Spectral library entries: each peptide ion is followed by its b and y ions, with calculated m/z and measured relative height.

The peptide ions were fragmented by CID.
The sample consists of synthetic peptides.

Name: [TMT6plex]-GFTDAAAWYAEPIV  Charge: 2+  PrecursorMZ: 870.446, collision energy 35
1412.67 (int. 100.00) b11
1283.63 (int. 14.00) b10
1212.59 (int. 16.00) b9
1049.53 (int. 60.01) b8
1019.52 (int. 2.00) y9
948.48 (int. 5.00) y8
877.45 (int. 1.00) y7
863.45 (int. 3.00) b7
792.41 (int. 16.00) b6
721.37 (int. 4.00) b5
691.37 (int. 37.99) y6
650.33 (int. 2.00) b4
528.30 (int. 5.00) y5
457.27 (int. 6.00) y4
328.22 (int. 42.99) y3

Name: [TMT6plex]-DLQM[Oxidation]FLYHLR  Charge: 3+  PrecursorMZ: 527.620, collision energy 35
995.51 (int. 4.88) y7
993.53 (int. 4.88) b6
880.44 (int. 19.51) b5
848.48 (int. 19.51) y6
733.38 (int. 36.60) b4
703.87 (int. 7.32) b9 2+
701.41 (int. 39.01) y5
647.33 (int. 9.75) b8 2+
588.33 (int. 100.00) y4
586.34 (int. 39.01) b3
498.26 (int. 14.64) y7 2+
458.28 (int. 9.75) b2
425.26 (int. 39.01) y3
351.21 (int. 7.32) y5 2+
345.20 (int. 4.88) b1
294.67 (int. 9.75) y4 2+
288.20 (int. 9.75) y2
213.13 (int. 4.88) y3 2+
175.12 (int. 4.88) y1

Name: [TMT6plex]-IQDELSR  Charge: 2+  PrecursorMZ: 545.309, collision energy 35
915.50 (int. 16.00) b6
828.47 (int. 16.00) b5
747.36 (int. 13.00) y6
715.38 (int. 32.01) b4
619.30 (int. 4.00) y5
586.34 (int. 100.00) b3
504.28 (int. 96.00) y4
471.31 (int. 8.00) b2
375.24 (int. 24.00) y3
343.25 (int. 10.00) b1
262.15 (int. 2.00) y2
175.12 (int. 7.00) y1

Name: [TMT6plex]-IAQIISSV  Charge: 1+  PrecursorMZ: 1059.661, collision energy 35
942.58 (int. 27.00) b7
855.55 (int. 56.01) b6
768.52 (int. 100.00) b5
655.43 (int. 91.99) b4
542.35 (int. 75.00) b3
414.29 (int. 17.00) b2
343.25 (int. 10.00) b1

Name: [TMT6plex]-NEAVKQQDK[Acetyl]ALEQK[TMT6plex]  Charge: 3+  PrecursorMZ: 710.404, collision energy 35
1383.74 (int. 2.00) b10
1358.75 (int. 2.00) y9
1312.71 (int. 1.00) b9
1230.69 (int. 3.00) y8
1142.60 (int. 8.00) b8
1102.63 (int. 12.00) y7
1027.57 (int. 6.00) b7
987.60 (int. 50.00) y6
899.51 (int. 15.00) b6
893.50 (int. 2.00) y13 2+
877.47 (int. 29.00) b13 2+
828.98 (int. 9.00) y12 2+
817.50 (int. 29.00) y5
813.44 (int. 68.02) b12 2+
793.46 (int. 3.00) y11 2+
771.46 (int. 15.00) b5
748.92 (int. 91.99) b11 2+
746.46 (int. 62.99) y4
743.92 (int. 4.00) y10 2+
692.38 (int. 100.00) b10 2+
679.88 (int. 81.01) y9 2+
656.86 (int. 27.00) b9 2+
643.36 (int. 6.00) b4
633.38 (int. 95.02) y3
615.85 (int. 18.01) y8 2+
571.80 (int. 11.00) b8 2+
551.82 (int. 2.00) y7 2+
544.29 (int. 4.00) b3
514.29 (int. 10.00) b7 2+
504.33 (int. 66.02) y2
494.31 (int. 15.00) y6 2+
473.26 (int. 11.00) b2
450.26 (int. 4.00) b6 2+
409.25 (int. 3.00) y5 2+
386.23 (int. 5.00) b5 2+
376.28 (int. 46.00) y1
373.73 (int. 5.00) y4 2+
344.21 (int. 2.00) b1
317.19 (int. 3.00) y3 2+